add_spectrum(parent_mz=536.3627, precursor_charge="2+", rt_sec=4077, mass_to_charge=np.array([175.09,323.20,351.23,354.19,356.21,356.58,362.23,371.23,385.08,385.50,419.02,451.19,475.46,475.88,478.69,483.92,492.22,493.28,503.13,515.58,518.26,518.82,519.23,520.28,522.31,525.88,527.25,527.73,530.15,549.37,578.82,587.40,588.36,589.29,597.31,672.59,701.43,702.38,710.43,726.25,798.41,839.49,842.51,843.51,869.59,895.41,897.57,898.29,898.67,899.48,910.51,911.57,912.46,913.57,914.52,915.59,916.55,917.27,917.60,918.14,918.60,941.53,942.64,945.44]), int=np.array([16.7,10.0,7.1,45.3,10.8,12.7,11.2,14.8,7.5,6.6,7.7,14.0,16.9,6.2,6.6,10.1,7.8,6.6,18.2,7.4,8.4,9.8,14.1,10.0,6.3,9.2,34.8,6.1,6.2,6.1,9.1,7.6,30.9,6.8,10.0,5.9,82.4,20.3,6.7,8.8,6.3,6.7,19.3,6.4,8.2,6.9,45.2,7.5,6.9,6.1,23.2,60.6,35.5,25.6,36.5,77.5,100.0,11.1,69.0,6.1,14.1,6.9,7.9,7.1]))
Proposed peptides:
1) [TMTpro]-GLILPVR - firm, 99%
Molecular formula: C44[13C]7H91N11[15N]2O11
Monoisotopic mass: 1070.7137 Da
Error: -2.6 ppm
Cleavages seen: 6 of 6
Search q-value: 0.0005
Taxon: Homo sapiens
Order not shown by the fragments: none
Explained peaks: 175.09 -> y1 | 371.23 -> y3 | 597.31 -> y5 | 710.43 -> y6 | 356.21 -> y6²⁺ | 362.23 -> b1 | 588.36 -> b3 | 701.43 -> b4 | 798.41 -> b5 | 897.57 -> b6 | 354.19 -> y3-NH3 | 869.59 -> a6 | 527.25 -> p-H2O²⁺ | 589.29 -> b3 M+1 | 702.38 -> b4 M+1

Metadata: Sample: Homo sapiens. Sample details: strain: Ramos; material: cells; extract: streptavidin enrichment of probe-labelled proteins (protein-directed ABPP); method: TMT multiplex, MS3, Orbitrap; multiplexed conditions: DMSO or competitors FWG-1A, FWG-1B, FWG-2A, FWG-2B (50 µM, 3 h) followed by alkyne probes FWG-3A, FWG-3B, FWG-4A, FWG-4B (10 µM, 1 h); fraction: 10. Digestion was done with trypsin. Precursor fragmentation: CID. Fragment masses are of low resolution, good to about 0.5 m/z.